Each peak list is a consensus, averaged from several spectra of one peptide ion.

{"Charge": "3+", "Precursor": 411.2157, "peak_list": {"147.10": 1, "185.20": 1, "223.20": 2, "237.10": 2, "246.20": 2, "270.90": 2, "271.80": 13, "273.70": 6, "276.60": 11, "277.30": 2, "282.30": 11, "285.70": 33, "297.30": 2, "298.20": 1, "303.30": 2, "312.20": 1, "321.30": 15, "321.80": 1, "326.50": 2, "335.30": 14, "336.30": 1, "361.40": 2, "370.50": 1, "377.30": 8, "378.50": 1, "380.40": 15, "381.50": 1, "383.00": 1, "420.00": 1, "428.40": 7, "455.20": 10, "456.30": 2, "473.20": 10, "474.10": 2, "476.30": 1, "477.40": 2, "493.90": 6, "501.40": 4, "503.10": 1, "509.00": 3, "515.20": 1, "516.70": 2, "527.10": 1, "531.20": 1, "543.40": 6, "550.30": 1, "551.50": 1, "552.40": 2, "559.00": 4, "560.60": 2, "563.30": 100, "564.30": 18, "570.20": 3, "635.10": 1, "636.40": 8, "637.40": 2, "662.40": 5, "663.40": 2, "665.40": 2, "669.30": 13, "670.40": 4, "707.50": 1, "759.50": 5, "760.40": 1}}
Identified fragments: 276.60: b5-H2O++, 282.30: y4++, 285.70: b5++, 335.30: b6++, 377.30: y3+, 380.40: y6++, 428.40: b7++, 455.20: b4-H2O+, 456.30: b4-H2O+ 13C, 473.20: b4+, 474.10: b4+ 13C, 493.90: b8++, 563.30: y4+, 564.30: y4+ 13C, 570.20: b5+, 662.40: y5+, 663.40: y5+ 13C, 669.30: b6+, 670.40: b6+ 13C, 759.50: y6+, 760.40: y6+ 13C
Possible sequences:
  KC[Carbamidomethyl]PSPVWMVK: very high
Chemical formula: C56H90N14O13S2 | Calculated mass: 1230.6253 Da | Source protein: Universal stress protein E (uspE, P0AAC0) | Taxon: Escherichia coli | Stretches of unproven order: K1-S4, V9-K10

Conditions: The sample was prepared from Escherichia coli. Fragmentation method: CID. Fragment masses are of low resolution, good to about 0.5 m/z.